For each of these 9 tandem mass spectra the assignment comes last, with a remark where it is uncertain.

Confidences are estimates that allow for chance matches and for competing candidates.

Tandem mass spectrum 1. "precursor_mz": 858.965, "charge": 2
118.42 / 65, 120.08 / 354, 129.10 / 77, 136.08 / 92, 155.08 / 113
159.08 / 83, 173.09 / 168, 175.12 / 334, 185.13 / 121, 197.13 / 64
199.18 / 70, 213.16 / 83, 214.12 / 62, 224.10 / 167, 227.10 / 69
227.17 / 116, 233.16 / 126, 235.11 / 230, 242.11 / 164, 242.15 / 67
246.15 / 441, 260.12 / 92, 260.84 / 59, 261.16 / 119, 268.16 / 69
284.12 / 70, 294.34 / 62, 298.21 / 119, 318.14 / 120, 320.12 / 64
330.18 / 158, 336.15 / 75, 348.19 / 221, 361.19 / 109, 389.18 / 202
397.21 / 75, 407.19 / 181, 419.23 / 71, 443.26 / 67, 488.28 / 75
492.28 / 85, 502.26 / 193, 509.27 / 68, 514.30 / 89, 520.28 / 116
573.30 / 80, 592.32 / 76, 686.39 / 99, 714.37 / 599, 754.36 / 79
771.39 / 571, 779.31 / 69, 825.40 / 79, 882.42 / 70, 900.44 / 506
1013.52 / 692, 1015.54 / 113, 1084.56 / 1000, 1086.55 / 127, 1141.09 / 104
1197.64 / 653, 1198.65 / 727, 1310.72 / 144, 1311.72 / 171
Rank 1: ATSFLLALEPE[+57.0215]LEAR [0.55]; alternatively ATSFLLALE[+57.0215]PELEAR [0.15]
These differ only in where the modification sits.
Peak annotations under the best match:
118.42 / 65 [?], 120.08 / 354 [immonium F], 129.10 / 77 [?], 136.08 / 92 [?], 155.08 / 113 [b2-H2O]
159.08 / 83 [?], 173.09 / 168 [b2], 175.12 / 334 [y1], 185.13 / 121 [internal LA], 197.13 / 64 [?]
199.18 / 70 [internal LL-CO], 213.16 / 83 [?], 214.12 / 62 [?], 224.10 / 167 [?], 227.10 / 69 [internal EP]
227.17 / 116 [internal LL], 233.16 / 126 [internal FL-CO], 235.11 / 230 [internal SF], 242.11 / 164 [b3-H2O], 242.15 / 67 [?]
246.15 / 441 [y2], 260.12 / 92 [b3], 260.84 / 59 [?], 261.16 / 119 [internal FL], 268.16 / 69 [?]
284.12 / 70 [internal PE[+57.0215]], 294.34 / 62 [?], 298.21 / 119 [internal LLA], 318.14 / 120 [internal TSF-H2O], 320.12 / 64 [?]
330.18 / 158 [internal SFL-H2O], 336.15 / 75 [internal TSF], 348.19 / 221 [internal SFL], 361.19 / 109 [?], 389.18 / 202 [b4-H2O]
397.21 / 75 [internal PE[+57.0215]L], 407.19 / 181 [b4], 419.23 / 71 [?], 443.26 / 67 [?], 488.28 / 75 [y4]
492.28 / 85 [a5], 502.26 / 193 [b5-H2O], 509.27 / 68 [?], 514.30 / 89 [?], 520.28 / 116 [b5]
573.30 / 80 [?], 592.32 / 76 [?], 686.39 / 99 [b7-H2O], 714.37 / 599 [?], 754.36 / 79 [y6-NH3]
771.39 / 571 [y6], 779.31 / 69 [?], 825.40 / 79 [?], 882.42 / 70 [y7-H2O], 900.44 / 506 [y7]
1013.52 / 692 [y8], 1015.54 / 113 [?], 1084.56 / 1000 [y9], 1086.55 / 127 [?], 1141.09 / 104 [?]
1197.64 / 653 [y10], 1198.65 / 727 [y10 M+1], 1310.72 / 144 [y11], 1311.72 / 171 [y11 M+1]

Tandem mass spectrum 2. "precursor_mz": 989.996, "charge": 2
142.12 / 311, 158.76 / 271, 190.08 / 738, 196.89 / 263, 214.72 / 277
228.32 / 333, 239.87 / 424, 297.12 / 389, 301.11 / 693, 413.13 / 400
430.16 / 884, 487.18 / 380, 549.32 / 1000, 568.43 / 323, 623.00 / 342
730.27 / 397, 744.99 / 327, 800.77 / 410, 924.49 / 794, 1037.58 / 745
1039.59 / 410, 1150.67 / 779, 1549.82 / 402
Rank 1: [+57.0215]-DQEGQDVLLFIDNIFR [0.70]
Peak annotations:
142.12 / 311 [?], 158.76 / 271 [?], 190.08 / 738 [?], 196.89 / 263 [?], 214.72 / 277 [?]
228.32 / 333 [?], 239.87 / 424 [?], 297.12 / 389 [?], 301.11 / 693 [b2], 413.13 / 400 [b3-NH3]
430.16 / 884 [b3], 487.18 / 380 [b4], 549.32 / 1000 [y4], 568.43 / 323 [?], 623.00 / 342 [?]
730.27 / 397 [b6], 744.99 / 327 [?], 800.77 / 410 [?], 924.49 / 794 [y7], 1037.58 / 745 [y8]
1039.59 / 410 [?], 1150.67 / 779 [y9], 1549.82 / 402 [y13]

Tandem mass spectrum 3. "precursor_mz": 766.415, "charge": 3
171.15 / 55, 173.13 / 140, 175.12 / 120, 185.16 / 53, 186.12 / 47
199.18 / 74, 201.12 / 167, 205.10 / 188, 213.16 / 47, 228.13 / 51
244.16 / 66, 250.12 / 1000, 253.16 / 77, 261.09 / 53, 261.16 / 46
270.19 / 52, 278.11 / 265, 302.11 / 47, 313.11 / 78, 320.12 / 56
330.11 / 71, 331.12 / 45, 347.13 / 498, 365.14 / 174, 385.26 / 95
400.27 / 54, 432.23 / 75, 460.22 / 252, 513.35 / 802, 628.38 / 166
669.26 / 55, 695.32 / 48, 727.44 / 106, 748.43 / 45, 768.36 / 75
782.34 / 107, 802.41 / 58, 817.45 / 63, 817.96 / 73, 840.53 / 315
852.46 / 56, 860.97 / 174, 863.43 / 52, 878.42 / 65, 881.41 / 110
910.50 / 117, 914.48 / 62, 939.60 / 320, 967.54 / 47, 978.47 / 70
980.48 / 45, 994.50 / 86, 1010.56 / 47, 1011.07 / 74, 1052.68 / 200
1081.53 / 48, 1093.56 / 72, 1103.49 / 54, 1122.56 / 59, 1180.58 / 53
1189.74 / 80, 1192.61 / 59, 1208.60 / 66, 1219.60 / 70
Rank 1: [+57.0215]-GYSLVSGGTDNHLVLVDLRPK [0.70]
Peak annotations:
171.15 / 55 [?], 173.13 / 140 [internal SL-CO], 175.12 / 120 [?], 185.16 / 53 [internal LV-CO], 186.12 / 47 [?]
199.18 / 74 [?], 201.12 / 167 [internal SL], 205.10 / 188 [?], 213.16 / 47 [internal LV], 228.13 / 51 [?]
244.16 / 66 [y2], 250.12 / 1000 [a2], 253.16 / 77 [?], 261.09 / 53 [?], 261.16 / 46 [?]
270.19 / 52 [internal LR], 278.11 / 265 [b2], 302.11 / 47 [?], 313.11 / 78 [?], 320.12 / 56 [?]
330.11 / 71 [?], 331.12 / 45 [?], 347.13 / 498 [b3-H2O], 365.14 / 174 [b3], 385.26 / 95 [?]
400.27 / 54 [y3], 432.23 / 75 [?], 460.22 / 252 [b4-H2O], 513.35 / 802 [y4], 628.38 / 166 [y5]
669.26 / 55 [?], 695.32 / 48 [?], 727.44 / 106 [y6], 748.43 / 45 [?], 768.36 / 75 [?]
782.34 / 107 [?], 802.41 / 58 [?], 817.45 / 63 [y15++], 817.96 / 73 [y15++ M+1], 840.53 / 315 [y7]
852.46 / 56 [y16-NH3++], 860.97 / 174 [y16++], 863.43 / 52 [?], 878.42 / 65 [?], 881.41 / 110 [?]
910.50 / 117 [y17++], 914.48 / 62 [?], 939.60 / 320 [y8], 967.54 / 47 [?], 978.47 / 70 [?]
980.48 / 45 [?], 994.50 / 86 [?], 1010.56 / 47 [y19++], 1011.07 / 74 [y19++ M+1], 1052.68 / 200 [y9]
1081.53 / 48 [?], 1093.56 / 72 [?], 1103.49 / 54 [?], 1122.56 / 59 [?], 1180.58 / 53 [?]
1189.74 / 80 [y10], 1192.61 / 59 [?], 1208.60 / 66 [?], 1219.60 / 70 [?]

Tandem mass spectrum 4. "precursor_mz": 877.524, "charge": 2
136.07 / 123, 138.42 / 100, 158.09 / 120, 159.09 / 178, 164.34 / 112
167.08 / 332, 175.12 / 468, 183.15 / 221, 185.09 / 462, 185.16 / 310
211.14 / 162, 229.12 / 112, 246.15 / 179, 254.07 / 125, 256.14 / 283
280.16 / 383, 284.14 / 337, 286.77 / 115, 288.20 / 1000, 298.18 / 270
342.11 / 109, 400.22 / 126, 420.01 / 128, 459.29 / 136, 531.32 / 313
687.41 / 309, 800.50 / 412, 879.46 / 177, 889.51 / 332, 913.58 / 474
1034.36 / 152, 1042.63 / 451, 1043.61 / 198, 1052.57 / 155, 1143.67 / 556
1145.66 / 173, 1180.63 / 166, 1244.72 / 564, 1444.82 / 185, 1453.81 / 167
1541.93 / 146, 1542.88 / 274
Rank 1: VLPSITTEILK[+27.9949]SVVAR [0.85]
Explained intensity: 45%
Peak annotations:
136.07 / 123 [?], 138.42 / 100 [?], 158.09 / 120 [y1-NH3], 159.09 / 178 [?], 164.34 / 112 [?]
167.08 / 332 [?], 175.12 / 468 [y1], 183.15 / 221 [?], 185.09 / 462 [?], 185.16 / 310 [a2]
211.14 / 162 [?], 229.12 / 112 [?], 246.15 / 179 [y2], 254.07 / 125 [?], 256.14 / 283 [?]
280.16 / 383 [internal LPS-H2O], 284.14 / 337 [?], 286.77 / 115 [?], 288.20 / 1000 [?], 298.18 / 270 [internal LPS]
342.11 / 109 [?], 400.22 / 126 [?], 420.01 / 128 [?], 459.29 / 136 [?], 531.32 / 313 [y5]
687.41 / 309 [y6], 800.50 / 412 [y7], 879.46 / 177 [?], 889.51 / 332 [?], 913.58 / 474 [y8]
1034.36 / 152 [?], 1042.63 / 451 [y9], 1043.61 / 198 [?], 1052.57 / 155 [?], 1143.67 / 556 [y10]
1145.66 / 173 [?], 1180.63 / 166 [?], 1244.72 / 564 [y11], 1444.82 / 185 [y13], 1453.81 / 167 [?]
1541.93 / 146 [?], 1542.88 / 274 [?]

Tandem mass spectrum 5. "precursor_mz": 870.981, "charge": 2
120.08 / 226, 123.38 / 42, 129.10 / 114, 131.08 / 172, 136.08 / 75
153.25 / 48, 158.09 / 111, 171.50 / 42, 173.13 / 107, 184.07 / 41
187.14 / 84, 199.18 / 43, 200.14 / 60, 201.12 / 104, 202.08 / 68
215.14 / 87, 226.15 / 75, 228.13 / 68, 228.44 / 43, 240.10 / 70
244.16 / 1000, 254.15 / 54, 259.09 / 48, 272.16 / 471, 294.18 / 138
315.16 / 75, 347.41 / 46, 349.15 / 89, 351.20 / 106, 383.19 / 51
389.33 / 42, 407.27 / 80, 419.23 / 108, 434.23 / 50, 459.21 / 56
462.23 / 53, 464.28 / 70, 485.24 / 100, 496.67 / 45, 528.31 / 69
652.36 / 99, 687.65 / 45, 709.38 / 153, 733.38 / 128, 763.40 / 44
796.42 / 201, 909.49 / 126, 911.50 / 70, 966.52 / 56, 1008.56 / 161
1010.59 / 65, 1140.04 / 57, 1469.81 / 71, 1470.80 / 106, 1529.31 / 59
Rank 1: [+57.0215]-TLFSNIVLSGGSTLFK [0.70]
Peak annotations:
120.08 / 226 [immonium F], 123.38 / 42 [?], 129.10 / 114 [y1-H2O], 131.08 / 172 [a1], 136.08 / 75 [?]
153.25 / 48 [?], 158.09 / 111 [?], 171.50 / 42 [?], 173.13 / 107 [internal LS-CO], 184.07 / 41 [internal SN-H2O]
187.14 / 84 [internal TL-CO], 199.18 / 43 [?], 200.14 / 60 [internal NI-CO], 201.12 / 104 [internal LS], 202.08 / 68 [internal SN]
215.14 / 87 [internal TL], 226.15 / 75 [?], 228.13 / 68 [internal NI], 228.44 / 43 [?], 240.10 / 70 [?]
244.16 / 1000 [a2], 254.15 / 54 [b2-H2O], 259.09 / 48 [?], 272.16 / 471 [b2], 294.18 / 138 [y2]
315.16 / 75 [internal SNI], 347.41 / 46 [?], 349.15 / 89 [internal FSN], 351.20 / 106 [?], 383.19 / 51 [?]
389.33 / 42 [?], 407.27 / 80 [y3], 419.23 / 108 [b3], 434.23 / 50 [?], 459.21 / 56 [?]
462.23 / 53 [internal LFSN], 464.28 / 70 [?], 485.24 / 100 [?], 496.67 / 45 [?], 528.31 / 69 [?]
652.36 / 99 [y6], 687.65 / 45 [?], 709.38 / 153 [y7], 733.38 / 128 [b6], 763.40 / 44 [?]
796.42 / 201 [y8], 909.49 / 126 [y9], 911.50 / 70 [?], 966.52 / 56 [?], 1008.56 / 161 [y10]
1010.59 / 65 [?], 1140.04 / 57 [?], 1469.81 / 71 [y14], 1470.80 / 106 [?], 1529.31 / 59 [?]

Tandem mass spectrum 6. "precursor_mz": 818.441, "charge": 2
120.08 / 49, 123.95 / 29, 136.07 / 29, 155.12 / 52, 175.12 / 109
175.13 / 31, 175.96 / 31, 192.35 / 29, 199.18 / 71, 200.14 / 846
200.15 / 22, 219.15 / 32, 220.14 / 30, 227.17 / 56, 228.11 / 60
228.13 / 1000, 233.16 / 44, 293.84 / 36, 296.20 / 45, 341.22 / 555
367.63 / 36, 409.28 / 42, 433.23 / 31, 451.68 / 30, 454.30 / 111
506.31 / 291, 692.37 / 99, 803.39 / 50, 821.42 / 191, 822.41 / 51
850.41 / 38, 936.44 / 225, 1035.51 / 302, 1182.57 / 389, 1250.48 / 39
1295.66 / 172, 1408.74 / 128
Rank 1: [+57.0215]-GLLLFVDEADAFLR [0.70]
Peak annotations:
120.08 / 49 [immonium F], 123.95 / 29 [?], 136.07 / 29 [?], 155.12 / 52 [?], 175.12 / 109 [y1]
175.13 / 31 [?], 175.96 / 31 [?], 192.35 / 29 [?], 199.18 / 71 [internal LL-CO], 200.14 / 846 [a2]
200.15 / 22 [?], 219.15 / 32 [?], 220.14 / 30 [?], 227.17 / 56 [internal LL], 228.11 / 60 [?]
228.13 / 1000 [b2], 233.16 / 44 [?], 293.84 / 36 [?], 296.20 / 45 [?], 341.22 / 555 [b3]
367.63 / 36 [?], 409.28 / 42 [?], 433.23 / 31 [?], 451.68 / 30 [?], 454.30 / 111 [b4]
506.31 / 291 [y4], 692.37 / 99 [y6], 803.39 / 50 [y7-H2O], 821.42 / 191 [y7], 822.41 / 51 [?]
850.41 / 38 [?], 936.44 / 225 [y8], 1035.51 / 302 [y9], 1182.57 / 389 [y10], 1250.48 / 39 [?]
1295.66 / 172 [y11], 1408.74 / 128 [y12]

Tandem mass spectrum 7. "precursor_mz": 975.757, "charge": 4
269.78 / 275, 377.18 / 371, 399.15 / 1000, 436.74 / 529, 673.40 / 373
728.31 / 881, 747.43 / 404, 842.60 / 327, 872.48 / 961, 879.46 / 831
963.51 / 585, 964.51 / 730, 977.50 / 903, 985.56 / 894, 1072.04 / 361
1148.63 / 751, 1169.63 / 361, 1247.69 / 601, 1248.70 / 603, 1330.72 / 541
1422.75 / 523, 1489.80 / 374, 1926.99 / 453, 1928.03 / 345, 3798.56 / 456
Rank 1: KGSITSVQAIYVPADDLTDPAPATTFAH[+57.0215]LDATTVLSR [0.25]; alternatively KGSITSVQAIYVPADDLTDPAPATTFAHLD[+57.0215]ATTVLSR [0.15]
These differ only in where the modification sits.
Peak annotations under the best match:
269.78 / 275 [?], 377.18 / 371 [?], 399.15 / 1000 [internal PADD], 436.74 / 529 [b9++], 673.40 / 373 [b7]
728.31 / 881 [?], 747.43 / 404 [y7], 842.60 / 327 [?], 872.48 / 961 [b9], 879.46 / 831 [y16++]
963.51 / 585 [y18++], 964.51 / 730 [?], 977.50 / 903 [?], 985.56 / 894 [b10], 1072.04 / 361 [b21++]
1148.63 / 751 [b11], 1169.63 / 361 [y10], 1247.69 / 601 [b12], 1248.70 / 603 [b12 M+1], 1330.72 / 541 [?]
1422.75 / 523 [?], 1489.80 / 374 [?], 1926.99 / 453 [?], 1928.03 / 345 [?], 3798.56 / 456 [?]

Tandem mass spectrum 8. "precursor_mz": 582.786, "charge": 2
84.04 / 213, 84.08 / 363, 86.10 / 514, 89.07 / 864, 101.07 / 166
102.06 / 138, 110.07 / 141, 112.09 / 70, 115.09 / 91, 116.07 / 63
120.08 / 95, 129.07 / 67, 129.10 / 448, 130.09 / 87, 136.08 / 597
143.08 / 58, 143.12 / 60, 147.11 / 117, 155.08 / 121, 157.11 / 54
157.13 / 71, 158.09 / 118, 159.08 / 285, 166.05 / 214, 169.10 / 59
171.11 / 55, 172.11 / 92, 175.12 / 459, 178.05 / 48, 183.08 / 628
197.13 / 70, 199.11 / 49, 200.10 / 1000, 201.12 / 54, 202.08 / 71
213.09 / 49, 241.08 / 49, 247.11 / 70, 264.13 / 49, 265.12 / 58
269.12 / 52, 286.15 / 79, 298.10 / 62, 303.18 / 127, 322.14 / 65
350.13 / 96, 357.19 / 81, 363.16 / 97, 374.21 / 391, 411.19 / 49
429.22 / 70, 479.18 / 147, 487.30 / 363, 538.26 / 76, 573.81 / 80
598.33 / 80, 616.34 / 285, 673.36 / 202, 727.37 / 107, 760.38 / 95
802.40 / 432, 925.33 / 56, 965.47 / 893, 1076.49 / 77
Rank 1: AQYE[+57.0215]EIAQR [0.65]; alternatively AQYEE[+57.0215]IAQR [0.10]
These differ only in where the modification sits.
Peak annotations under the best match:
84.04 / 213 [immonium E-H2O], 84.08 / 363 [?], 86.10 / 514 [immonium L/I], 89.07 / 864 [?], 101.07 / 166 [immonium Q]
102.06 / 138 [immonium E], 110.07 / 141 [?], 112.09 / 70 [immonium R-NH3], 115.09 / 91 [?], 116.07 / 63 [?]
120.08 / 95 [?], 129.07 / 67 [?], 129.10 / 448 [?], 130.09 / 87 [?], 136.08 / 597 [immonium Y]
143.08 / 58 [?], 143.12 / 60 [?], 147.11 / 117 [?], 155.08 / 121 [?], 157.11 / 54 [y1-H2O]
157.13 / 71 [?], 158.09 / 118 [y1-NH3], 159.08 / 285 [?], 166.05 / 214 [?], 169.10 / 59 [?]
171.11 / 55 [?], 172.11 / 92 [a2], 175.12 / 459 [y1], 178.05 / 48 [?], 183.08 / 628 [b2-NH3]
197.13 / 70 [?], 199.11 / 49 [?], 200.10 / 1000 [b2], 201.12 / 54 [?], 202.08 / 71 [?]
213.09 / 49 [?], 241.08 / 49 [?], 247.11 / 70 [?], 264.13 / 49 [?], 265.12 / 58 [?]
269.12 / 52 [?], 286.15 / 79 [y2-NH3], 298.10 / 62 [?], 303.18 / 127 [y2], 322.14 / 65 [internal YE[+57.0215]-CO]
350.13 / 96 [internal YE[+57.0215]], 357.19 / 81 [y3-NH3], 363.16 / 97 [b3], 374.21 / 391 [y3], 411.19 / 49 [?]
429.22 / 70 [?], 479.18 / 147 [internal YE[+57.0215]E], 487.30 / 363 [y4], 538.26 / 76 [y8-H2O++], 573.81 / 80 [?]
598.33 / 80 [y5-H2O], 616.34 / 285 [y5], 673.36 / 202 [?], 727.37 / 107 [?], 760.38 / 95 [?]
802.40 / 432 [y6], 925.33 / 56 [?], 965.47 / 893 [y7], 1076.49 / 77 [y8-NH3]

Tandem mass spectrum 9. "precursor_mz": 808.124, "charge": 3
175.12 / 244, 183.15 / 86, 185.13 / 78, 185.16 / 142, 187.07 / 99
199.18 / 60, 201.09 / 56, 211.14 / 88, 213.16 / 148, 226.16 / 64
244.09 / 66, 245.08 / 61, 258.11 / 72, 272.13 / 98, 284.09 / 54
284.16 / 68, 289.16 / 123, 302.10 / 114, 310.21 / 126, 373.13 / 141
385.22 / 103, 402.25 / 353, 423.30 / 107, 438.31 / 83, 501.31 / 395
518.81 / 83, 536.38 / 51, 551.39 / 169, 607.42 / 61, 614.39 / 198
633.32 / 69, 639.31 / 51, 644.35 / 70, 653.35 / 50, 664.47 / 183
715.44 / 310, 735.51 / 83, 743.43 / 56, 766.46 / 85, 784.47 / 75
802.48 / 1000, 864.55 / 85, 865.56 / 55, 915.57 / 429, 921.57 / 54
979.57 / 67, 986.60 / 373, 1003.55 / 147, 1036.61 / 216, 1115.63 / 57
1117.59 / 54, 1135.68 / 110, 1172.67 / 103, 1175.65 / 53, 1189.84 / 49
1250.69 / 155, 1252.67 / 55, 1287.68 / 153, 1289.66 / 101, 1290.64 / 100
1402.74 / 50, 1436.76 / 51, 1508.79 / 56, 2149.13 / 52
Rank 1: KPLVIIAED[+57.0215]VDGEALSTLVLNR [0.40]; alternatively KPLVIIAE[+57.0215]DVDGEALSTLVLNR [0.35]
These differ only in where the modification sits.
Peak annotations under the best match:
175.12 / 244 [y1], 183.15 / 86 [?], 185.13 / 78 [internal IA], 185.16 / 142 [internal LV-CO], 187.07 / 99 [internal GE]
199.18 / 60 [?], 201.09 / 56 [internal AE], 211.14 / 88 [b4-NH3++], 213.16 / 148 [internal LV], 226.16 / 64 [b2]
244.09 / 66 [?], 245.08 / 61 [?], 258.11 / 72 [internal GEA], 272.13 / 98 [y2-NH3], 284.09 / 54 [internal ED[+57.0215]-H2O]
284.16 / 68 [?], 289.16 / 123 [y2], 302.10 / 114 [internal ED[+57.0215]], 310.21 / 126 [internal PLV], 373.13 / 141 [internal AED[+57.0215]]
385.22 / 103 [y3-NH3], 402.25 / 353 [y3], 423.30 / 107 [internal PLVI], 438.31 / 83 [b4], 501.31 / 395 [y4]
518.81 / 83 [b9++], 536.38 / 51 [internal PLVII], 551.39 / 169 [b5], 607.42 / 61 [internal PLVIIA], 614.39 / 198 [y5]
633.32 / 69 [?], 639.31 / 51 [?], 644.35 / 70 [y12++], 653.35 / 50 [?], 664.47 / 183 [b6]
715.44 / 310 [y6], 735.51 / 83 [b7], 743.43 / 56 [?], 766.46 / 85 [?], 784.47 / 75 [y7-H2O]
802.48 / 1000 [y7], 864.55 / 85 [b8], 865.56 / 55 [?], 915.57 / 429 [y8], 921.57 / 54 [?]
979.57 / 67 [?], 986.60 / 373 [y9], 1003.55 / 147 [?], 1036.61 / 216 [b9], 1115.63 / 57 [y10]
1117.59 / 54 [?], 1135.68 / 110 [b10], 1172.67 / 103 [y11], 1175.65 / 53 [?], 1189.84 / 49 [?]
1250.69 / 155 [b11], 1252.67 / 55 [?], 1287.68 / 153 [y12], 1289.66 / 101 [?], 1290.64 / 100 [?]
1402.74 / 50 [?], 1436.76 / 51 [b13], 1508.79 / 56 [?], 2149.13 / 52 [?]

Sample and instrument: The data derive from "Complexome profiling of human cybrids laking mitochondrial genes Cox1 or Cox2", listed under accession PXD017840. Sample species: Homo sapiens. Protein cleavage by trypsin. Instrument = Q Exactive; fragmentation = HCD.